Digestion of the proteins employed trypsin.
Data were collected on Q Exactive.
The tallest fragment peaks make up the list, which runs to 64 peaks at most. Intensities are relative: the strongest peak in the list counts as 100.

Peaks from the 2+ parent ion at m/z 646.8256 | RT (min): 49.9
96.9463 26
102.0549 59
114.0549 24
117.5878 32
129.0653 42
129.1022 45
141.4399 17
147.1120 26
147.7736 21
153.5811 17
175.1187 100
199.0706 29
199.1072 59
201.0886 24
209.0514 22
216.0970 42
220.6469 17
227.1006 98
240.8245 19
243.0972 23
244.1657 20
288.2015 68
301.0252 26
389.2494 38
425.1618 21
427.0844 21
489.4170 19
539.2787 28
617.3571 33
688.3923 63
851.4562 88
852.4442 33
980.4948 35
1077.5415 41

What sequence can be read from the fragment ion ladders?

With a charge of 2+, the precursor at m/z 646.8256 amounts to 1291.637 Da as a neutral molecule.

Here is the y series, read from the C-terminus and starting from water plus a proton (19.018):
y1 175.1187: +156.1009 = R
y2 288.2015: +113.0828 = L/I
y3 389.2494: +101.0479 = T
y5 617.3571: +228.1077 = tentatively D + L/I, or E + V, or M + P, order unknown
y6 688.3923: +71.0352 = A
y7 851.4562: +163.0639 = Y
y8 980.4948: +129.0386 = E
y9 1077.5415: +97.0467 = P
Going from the last y ion to the whole peptide (MH+): 215.10 = tentatively N + T, or Q + S, order unknown

These singly charged ions give only part of the sequence: (215.10 Da)PEYA(228.1077 Da)TLR. L stands for leucine or isoleucine, which have the same mass.

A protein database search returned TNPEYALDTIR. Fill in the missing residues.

TN weighs 215.091, for the gap of 215.10.
LD weighs 228.111, for the gap of 228.1077.
Whole peptide: calculated 1291.641 Da, measured 1291.637.

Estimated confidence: very strong
Peak labels: y1+ (175.1187), y2+ (288.2015), y3+ (389.2494), y5+ (617.3571), y6+ (688.3923), y7+ (851.4562), y8+ (980.4948), y9+ (1077.5415), y9++ (539.2787), b2+ (216.0970), b2-NH3+ (199.0706), b4-NH3+ (425.1618), int. PE-CO (199.1072), int. PE (227.1006), E immonium (102.0549)